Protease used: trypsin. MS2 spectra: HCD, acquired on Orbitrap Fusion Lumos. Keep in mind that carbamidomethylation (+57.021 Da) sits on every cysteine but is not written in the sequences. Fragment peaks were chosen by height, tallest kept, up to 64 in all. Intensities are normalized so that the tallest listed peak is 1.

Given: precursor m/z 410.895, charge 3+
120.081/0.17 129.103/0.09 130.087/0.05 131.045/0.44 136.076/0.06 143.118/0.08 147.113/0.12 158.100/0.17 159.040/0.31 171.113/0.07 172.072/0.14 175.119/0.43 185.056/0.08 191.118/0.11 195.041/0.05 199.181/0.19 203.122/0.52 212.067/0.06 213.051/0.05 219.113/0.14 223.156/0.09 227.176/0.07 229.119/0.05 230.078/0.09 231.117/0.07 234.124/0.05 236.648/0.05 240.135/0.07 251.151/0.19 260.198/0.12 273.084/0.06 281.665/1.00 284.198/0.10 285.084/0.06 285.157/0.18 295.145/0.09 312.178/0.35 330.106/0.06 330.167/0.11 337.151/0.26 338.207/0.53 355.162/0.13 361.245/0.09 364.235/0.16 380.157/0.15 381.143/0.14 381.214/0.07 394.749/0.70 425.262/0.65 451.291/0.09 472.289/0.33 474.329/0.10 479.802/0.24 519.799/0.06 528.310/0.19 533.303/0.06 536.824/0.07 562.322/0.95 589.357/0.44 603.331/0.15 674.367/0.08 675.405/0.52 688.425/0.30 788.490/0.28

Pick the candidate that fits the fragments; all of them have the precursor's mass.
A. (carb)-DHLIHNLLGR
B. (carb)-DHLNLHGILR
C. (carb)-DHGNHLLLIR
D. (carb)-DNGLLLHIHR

Pick D, (carb)-DNGLLLHIHR. Matches (b and y ions) = 4 for A, 3 for B, 3 for C and 15 for D.

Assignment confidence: strong
Fragment assignments:
175.119: y1 +R
312.178: y2 +H
425.262: y3 +I
562.322: y4 +H
281.665: y4^2
675.405: y5 +L
338.207: y5^2
788.490: y6 +L
394.749: y6^2
451.291: y7^2 +L
479.802: y8^2 +G
536.824: y9^2 +N
159.040: b1 +(carb)-D
273.084: b2 +N
330.106: b3 +G
528.310: y9-NH3^2
131.045: a1
143.118: internal-GL-CO
171.113: internal-GL
172.072: internal-NG
199.181: internal-LL-CO
223.156: internal-LH-CO
227.176: internal-LL
251.151: internal-LH
284.198: internal-GLL
285.157: internal-NGL
364.235: internal-LLH